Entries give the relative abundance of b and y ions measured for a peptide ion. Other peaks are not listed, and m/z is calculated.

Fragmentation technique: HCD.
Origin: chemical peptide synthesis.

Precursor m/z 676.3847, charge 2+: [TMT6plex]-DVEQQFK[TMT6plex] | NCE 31
1. {345.197, 1000} <b1>
2. {376.276, 730} <y1>
3. {444.266, 530} <b2>
4. {523.344, 720} <y2>
5. {573.308, 880} <b3>
6. {651.403, 540} <y3>
7. {701.367, 610} <b4>
8. {779.461, 700} <y4>
9. {829.425, 630} <b5>
10. {908.504, 750} <y5>
11. {976.494, 460} <b6>
12. {1007.572, 750} <y6>

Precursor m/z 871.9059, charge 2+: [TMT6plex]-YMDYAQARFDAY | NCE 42
1. {182.081, 70} <y1>
2. {253.118, 40} <y2>
3. {393.234, 260} <b1>
4. {524.274, 130} <b2>
5. {614.803, 40} <b8++>
6. {639.301, 1000} <b3>
7. {671.315, 30} <y5>
8. {742.352, 30} <y6>
9. {745.850, 60} <b10++>
10. {802.364, 510} <b4>
11. {870.410, 60} <y7>
12. {873.401, 360} <b5>
13. {941.448, 200} <y8>
14. {1001.460, 160} <b6>
15. {1072.497, 60} <b7>
16. {1104.511, 350} <y9>
17. {1219.538, 30} <y10>
18. {1350.578, 90} <y11>

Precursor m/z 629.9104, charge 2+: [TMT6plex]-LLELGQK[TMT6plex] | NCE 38
1. {343.254, 1000} <b1>
2. {376.276, 490} <y1>
3. {456.338, 500} <b2>
4. {504.334, 170} <y2>
5. {561.356, 770} <y3>
6. {585.381, 940} <b3>
7. {674.440, 570} <y4>
8. {698.465, 320} <b4>
9. {755.486, 160} <b5>
10. {803.482, 380} <y5>
11. {883.545, 130} <b6>
12. {916.567, 470} <y6>

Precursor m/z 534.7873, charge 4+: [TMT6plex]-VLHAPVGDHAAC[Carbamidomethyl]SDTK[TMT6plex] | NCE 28
1. {239.165, 20} <y2++>
2. {290.194, 1000} <b3++>
3. {325.713, 430} <b4++>
4. {329.239, 40} <b1>
5. {374.239, 20} <b5++>
6. {376.276, 170} <y1>
7. {385.887, 180} <b9+++>
8. {409.566, 150} <b10+++>
9. {420.210, 70} <y5++>
10. {423.774, 30} <b6++>
11. {433.245, 150} <b11+++>
12. {442.323, 280} <b2>
13. {455.729, 20} <y6++>
14. {477.323, 260} <y2>
15. {486.589, 80} <b12+++>
16. {496.243, 350} <y12+++>
17. {509.798, 90} <b8++>
18. {515.600, 10} <b13+++>
19. {519.922, 40} <y13+++>
20. {553.942, 90} <b14+++>
21. {559.777, 60} <y8++>
22. {578.327, 110} <b9++>
23. {579.382, 250} <b3>
24. {587.624, 20} <b15+++>
25. {592.350, 150} <y3>
26. {613.846, 70} <b10++>
27. {645.801, 130} <y10++>
28. {649.364, 60} <b11++>
29. {650.419, 320} <b4>
30. {679.382, 220} <y4>
31. {695.335, 100} <y11++>
32. {729.380, 10} <b12++>
33. {743.862, 690} <y12++>
34. {779.380, 60} <y13++>
35. {830.409, 20} <b14++>
36. {839.413, 130} <y5>
37. {910.450, 70} <y6>
38. {981.487, 30} <y7>
39. {1018.588, 10} <b8>

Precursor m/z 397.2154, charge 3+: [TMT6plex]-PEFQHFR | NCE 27
1. {175.119, 170} <y1>
2. {230.127, 320} <y3++>
3. {294.156, 20} <y4++>
4. {322.187, 480} <y2>
5. {327.223, 10} <b1>
6. {367.690, 90} <y5++>
7. {434.729, 50} <b5++>
8. {456.266, 1000} <b2>
9. {459.246, 840} <y3>
10. {587.305, 170} <y4>
11. {603.334, 330} <b3>
12. {731.393, 150} <b4>
13. {734.373, 30} <y5>
14. {863.416, 10} <y6>

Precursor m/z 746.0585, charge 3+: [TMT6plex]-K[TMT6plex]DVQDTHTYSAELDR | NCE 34
1. {175.119, 1000} <y1>
2. {290.146, 50} <y2>
3. {294.218, 50} <b1++>
4. {351.731, 710} <b2++>
5. {401.265, 50} <b3++>
6. {403.230, 160} <y3>
7. {465.295, 130} <b4++>
8. {522.808, 710} <b5++>
9. {532.273, 60} <y4>
10. {573.332, 180} <b6++>
11. {587.428, 50} <b1>
12. {603.310, 100} <y5>
13. {641.861, 130} <b7++>
14. {690.342, 230} <y6>
15. {702.455, 250} <b2>
16. {801.523, 70} <b3>
17. {853.405, 350} <y7>
18. {929.582, 60} <b4>
19. {954.453, 420} <y8>
20. {1031.528, 70} <b14++>
21. {1044.609, 340} <b5>
22. {1091.512, 130} <y9>
23. {1145.657, 80} <b6>
24. {1192.559, 190} <y10>
25. {1435.645, 40} <y12>

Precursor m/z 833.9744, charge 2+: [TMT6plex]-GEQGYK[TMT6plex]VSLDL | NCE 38
1. {132.102, 20} <y1>
2. {247.129, 40} <y2>
3. {287.192, 160} <b1>
4. {416.234, 380} <b2>
5. {544.293, 230} <b3>
6. {561.321, 660} <b6++>
7. {601.314, 180} <b4>
8. {610.856, 380} <b7++>
9. {654.372, 530} <b8++>
10. {710.914, 190} <b9++>
11. {764.378, 220} <b5>
12. {768.427, 1000} <b10++>
13. {903.571, 90} <y6>
14. {1121.635, 40} <b6>
15. {1123.656, 110} <y8>
16. {1220.704, 20} <b7>
17. {1251.715, 50} <y9>

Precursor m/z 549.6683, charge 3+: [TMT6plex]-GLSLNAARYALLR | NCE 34
1. {175.119, 1000} <y1>
2. {287.192, 40} <b1>
3. {288.203, 50} <y2>
4. {318.197, 20} <y5++>
5. {396.248, 20} <y6++>
6. {400.276, 80} <b2>
7. {401.287, 70} <y3>
8. {431.767, 30} <y7++>
9. {467.285, 50} <y8++>
10. {472.324, 160} <y4>
11. {487.308, 280} <b3>
12. {506.809, 240} <b8++>
13. {524.307, 40} <y9++>
14. {588.340, 70} <b9++>
15. {600.392, 210} <b4>
16. {623.859, 350} <b10++>
17. {624.365, 250} <y11++>
18. {635.388, 270} <y5>
19. {680.401, 660} <b11++>
20. {680.907, 470} <y12++>
21. {714.435, 180} <b5>
22. {736.943, 520} <b12++>
23. {785.472, 60} <b6>
24. {856.509, 20} <b7>

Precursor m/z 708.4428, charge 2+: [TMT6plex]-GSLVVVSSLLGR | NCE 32
1. {175.119, 740} <y1>
2. {232.140, 160} <y2>
3. {287.192, 220} <b1>
4. {374.224, 460} <b2>
5. {487.308, 660} <b3>
6. {545.341, 150} <y5>
7. {586.376, 930} <b4>
8. {632.373, 380} <y6>
9. {685.445, 1000} <b5>
10. {731.441, 540} <y7>
11. {784.513, 540} <b6>
12. {830.509, 680} <y8>
13. {871.545, 160} <b7>
14. {929.578, 510} <y9>
15. {958.577, 190} <b8>
16. {1042.662, 170} <y10>
17. {1071.661, 270} <b9>
18. {1129.694, 250} <y11>
19. {1184.745, 160} <b10>
20. {1241.767, 110} <b11>